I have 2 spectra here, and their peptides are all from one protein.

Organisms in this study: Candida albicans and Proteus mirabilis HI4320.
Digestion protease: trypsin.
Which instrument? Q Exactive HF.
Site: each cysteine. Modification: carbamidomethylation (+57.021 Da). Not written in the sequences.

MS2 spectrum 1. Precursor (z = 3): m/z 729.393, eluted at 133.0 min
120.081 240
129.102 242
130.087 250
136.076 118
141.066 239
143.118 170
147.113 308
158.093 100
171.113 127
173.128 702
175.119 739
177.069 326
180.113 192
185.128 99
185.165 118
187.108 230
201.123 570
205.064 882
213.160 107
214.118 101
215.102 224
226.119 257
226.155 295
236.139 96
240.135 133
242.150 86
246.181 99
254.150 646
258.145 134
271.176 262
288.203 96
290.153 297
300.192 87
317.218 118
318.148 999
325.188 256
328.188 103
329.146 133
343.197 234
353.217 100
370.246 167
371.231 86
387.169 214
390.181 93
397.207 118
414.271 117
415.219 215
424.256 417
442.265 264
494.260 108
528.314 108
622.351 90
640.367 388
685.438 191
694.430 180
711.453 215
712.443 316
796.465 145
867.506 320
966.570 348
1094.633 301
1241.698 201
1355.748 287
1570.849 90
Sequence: M(ox)GISIVDVNFQVARPPEAVK (confident, 99%)
Ion assignments:
318.148,b3
205.064,b2
254.150,b3-CH4SO
640.367,y6
966.570,y9
177.069,a2
867.506,y8
147.113,y1
1094.633,y10
290.153,a3
1355.748,y12
130.087,y1-NH3
129.102,y1-H2O
120.081,imm F
141.066,b2-CH4SO
415.219,SIVD internal
387.169,b4-H2O
1241.698,y11
796.465,y7
258.145,GIS internal
240.135,GIS-H2O internal
329.146,DVN internal
317.218,y3
397.207,PEAV internal
494.260,PPEAV internal
328.188,IVD internal
246.181,y2
622.351,y6-H2O
300.192,y3-NH3
371.231,GISI internal

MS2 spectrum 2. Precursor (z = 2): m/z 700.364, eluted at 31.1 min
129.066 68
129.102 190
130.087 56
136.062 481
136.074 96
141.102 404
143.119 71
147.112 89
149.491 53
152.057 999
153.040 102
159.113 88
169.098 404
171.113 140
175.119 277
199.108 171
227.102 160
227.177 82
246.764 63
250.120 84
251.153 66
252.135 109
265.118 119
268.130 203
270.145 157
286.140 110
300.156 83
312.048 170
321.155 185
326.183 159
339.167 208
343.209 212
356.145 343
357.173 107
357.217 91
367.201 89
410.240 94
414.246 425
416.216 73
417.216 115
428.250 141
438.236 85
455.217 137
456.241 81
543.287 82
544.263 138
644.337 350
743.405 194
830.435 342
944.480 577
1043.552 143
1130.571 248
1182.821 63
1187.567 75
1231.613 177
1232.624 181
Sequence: APTSVNSVTEAPAR (confident, 99%)
Ion assignments:
944.480,y9
414.246,y4
141.102,a2
169.098,b2
644.337,y6
830.435,y8
175.119,y1
1130.571,y11
343.209,y3
339.167,b4-H2O
268.130,PTS-H2O internal
743.405,y7
1232.624,y12 M+1
1231.613,y12
199.108,PT internal
326.183,y3-NH3
270.145,b3
1043.552,y10
428.250,a5
171.113,PT-CO internal
286.140,PTS internal
252.135,b3-H2O
357.173,b4
438.236,b5-H2O
543.287,y5
456.241,b5

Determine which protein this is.
Protein HflK (hflK, B4F268, Proteus mirabilis).

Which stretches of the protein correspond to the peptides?
MGISIVDVNFQVARPPEAVK (231-250), APTSVNSVTEAPAR (367-380).

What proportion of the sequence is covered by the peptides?
The covered part amounts to 34 of 424 residues (8%).